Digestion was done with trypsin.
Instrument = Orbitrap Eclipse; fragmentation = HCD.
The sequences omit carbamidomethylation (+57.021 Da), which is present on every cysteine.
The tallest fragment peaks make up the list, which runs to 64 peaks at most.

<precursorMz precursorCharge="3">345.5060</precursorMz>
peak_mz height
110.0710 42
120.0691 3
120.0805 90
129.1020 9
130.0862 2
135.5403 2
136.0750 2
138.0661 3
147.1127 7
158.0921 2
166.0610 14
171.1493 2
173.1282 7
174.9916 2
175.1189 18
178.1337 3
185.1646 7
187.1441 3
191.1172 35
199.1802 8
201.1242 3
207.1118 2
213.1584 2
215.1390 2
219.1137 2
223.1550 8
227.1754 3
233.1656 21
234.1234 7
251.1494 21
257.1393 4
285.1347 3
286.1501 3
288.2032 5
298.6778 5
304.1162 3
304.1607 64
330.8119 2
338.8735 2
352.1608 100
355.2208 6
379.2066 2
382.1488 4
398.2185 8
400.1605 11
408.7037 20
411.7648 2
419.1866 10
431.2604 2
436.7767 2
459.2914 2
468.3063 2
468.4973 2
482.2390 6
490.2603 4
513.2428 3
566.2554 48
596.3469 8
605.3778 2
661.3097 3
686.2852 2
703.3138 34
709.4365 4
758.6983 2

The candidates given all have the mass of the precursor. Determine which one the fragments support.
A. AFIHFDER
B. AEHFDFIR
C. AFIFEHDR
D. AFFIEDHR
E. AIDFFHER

A, sequence AFIHFDER.

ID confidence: 0.99
Ion assignments: 110.07 (imm. H), 120.08 (imm. F), 158.09 (y1-NH3), 175.12 (y1), 191.12 (a2), 219.11 (b2), 223.16 (int IH-CO), 251.15 (int IH), 257.14 (int HF-CO), 285.13 (int HF), 286.15 (y2-H2O), 304.16 (y2), 352.16 (y5 2+), 398.22 (int FIH), 400.16 (int HFD), 408.70 (y6 2+), 419.19 (y3), 482.24 (y7 2+), 513.24 (int IHFD), 566.26 (y4), 686.29 (y5-NH3), 703.31 (y5)